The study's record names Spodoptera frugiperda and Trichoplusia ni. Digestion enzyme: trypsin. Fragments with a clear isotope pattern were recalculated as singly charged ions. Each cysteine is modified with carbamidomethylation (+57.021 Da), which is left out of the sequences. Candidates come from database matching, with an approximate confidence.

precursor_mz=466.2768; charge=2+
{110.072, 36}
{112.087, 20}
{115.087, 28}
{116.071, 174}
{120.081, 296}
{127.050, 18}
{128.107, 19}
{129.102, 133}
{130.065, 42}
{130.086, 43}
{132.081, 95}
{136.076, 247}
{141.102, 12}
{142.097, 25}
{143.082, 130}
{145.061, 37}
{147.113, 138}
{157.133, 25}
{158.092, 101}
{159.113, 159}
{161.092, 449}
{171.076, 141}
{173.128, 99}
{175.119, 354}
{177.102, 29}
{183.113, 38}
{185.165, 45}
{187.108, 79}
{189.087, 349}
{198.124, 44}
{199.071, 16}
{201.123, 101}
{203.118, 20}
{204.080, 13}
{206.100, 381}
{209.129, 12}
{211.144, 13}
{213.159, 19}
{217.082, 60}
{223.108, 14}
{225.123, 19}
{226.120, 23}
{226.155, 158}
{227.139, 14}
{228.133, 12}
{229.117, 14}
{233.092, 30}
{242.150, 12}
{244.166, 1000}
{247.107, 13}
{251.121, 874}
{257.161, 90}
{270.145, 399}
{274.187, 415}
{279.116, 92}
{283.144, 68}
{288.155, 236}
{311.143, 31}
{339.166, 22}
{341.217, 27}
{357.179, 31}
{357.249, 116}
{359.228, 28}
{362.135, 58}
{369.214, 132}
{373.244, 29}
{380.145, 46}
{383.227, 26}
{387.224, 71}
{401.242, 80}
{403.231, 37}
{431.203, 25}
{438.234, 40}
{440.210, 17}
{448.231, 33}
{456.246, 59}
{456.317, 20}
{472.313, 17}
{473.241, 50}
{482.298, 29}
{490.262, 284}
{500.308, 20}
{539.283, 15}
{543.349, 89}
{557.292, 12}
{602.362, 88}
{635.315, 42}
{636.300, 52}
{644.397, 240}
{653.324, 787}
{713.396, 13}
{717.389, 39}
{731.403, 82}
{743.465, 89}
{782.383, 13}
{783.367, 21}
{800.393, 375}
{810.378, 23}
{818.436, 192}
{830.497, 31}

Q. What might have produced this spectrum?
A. TSVTSVIPK
Reliability: confident, 99%

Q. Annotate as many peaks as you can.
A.
129.102	y1-H2O
130.086	y1-NH3
147.113	y1
161.092	a2
171.076	b2-H2O
189.087	b2
226.155	y2-H2O
227.139	y2-NH3
244.166	y2
270.145	b3-H2O
288.155	b3
357.249	y3
387.224	int VTSV
401.242	int TSVI
456.317	y4
543.349	y5
557.292	b6-H2O
644.397	y6
743.465	y7
830.497	y8

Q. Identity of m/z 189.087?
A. At m/z 189.087 the ion is b2, which denotes the first 2 residues (TS), charge 1+.

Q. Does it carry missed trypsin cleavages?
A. Zero.